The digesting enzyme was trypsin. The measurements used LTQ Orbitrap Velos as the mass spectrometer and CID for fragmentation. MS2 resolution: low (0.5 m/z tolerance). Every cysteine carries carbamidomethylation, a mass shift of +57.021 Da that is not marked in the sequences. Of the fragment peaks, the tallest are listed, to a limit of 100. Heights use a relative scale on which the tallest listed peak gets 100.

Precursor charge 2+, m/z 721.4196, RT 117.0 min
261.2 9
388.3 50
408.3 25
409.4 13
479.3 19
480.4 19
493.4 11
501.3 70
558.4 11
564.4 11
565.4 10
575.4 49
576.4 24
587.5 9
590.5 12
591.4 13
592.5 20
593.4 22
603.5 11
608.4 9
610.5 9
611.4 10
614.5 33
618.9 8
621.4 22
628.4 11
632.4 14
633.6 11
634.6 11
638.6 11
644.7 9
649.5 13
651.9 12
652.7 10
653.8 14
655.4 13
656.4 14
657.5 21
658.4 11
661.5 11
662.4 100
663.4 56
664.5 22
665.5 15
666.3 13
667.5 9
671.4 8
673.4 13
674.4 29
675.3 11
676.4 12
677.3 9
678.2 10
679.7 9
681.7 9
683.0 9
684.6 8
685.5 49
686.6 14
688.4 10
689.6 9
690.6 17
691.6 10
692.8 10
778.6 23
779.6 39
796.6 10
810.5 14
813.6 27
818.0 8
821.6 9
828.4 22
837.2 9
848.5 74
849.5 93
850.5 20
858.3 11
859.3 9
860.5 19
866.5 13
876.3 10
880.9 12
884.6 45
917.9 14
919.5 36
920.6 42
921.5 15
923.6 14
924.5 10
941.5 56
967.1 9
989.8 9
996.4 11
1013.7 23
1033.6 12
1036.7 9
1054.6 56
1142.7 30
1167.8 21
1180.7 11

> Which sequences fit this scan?
SLVEEAQALILQK [99%]

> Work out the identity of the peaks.
388.3 = y3, 501.3 = y4, 558.4 = b5, 614.5 = y5, 621.4 = y11(2+), 685.5 = y6, 686.6 = y6 13C, 810.5 = b8-H2O, 813.6 = y7, 828.4 = b8, 884.6 = y8, 941.5 = b9, 1013.7 = y9, 1054.6 = b10, 1142.7 = y10, 1167.8 = b11

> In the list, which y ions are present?
y3, y4, y5, y6, y7, y8, y9, y10 and y11.

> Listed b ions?
b5, b8, b9, b10 and b11.

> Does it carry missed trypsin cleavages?
The peptide contains none.

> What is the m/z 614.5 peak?
The m/z 614.5 peak is y5, meaning the last 5 residues (LILQK), charge 1+.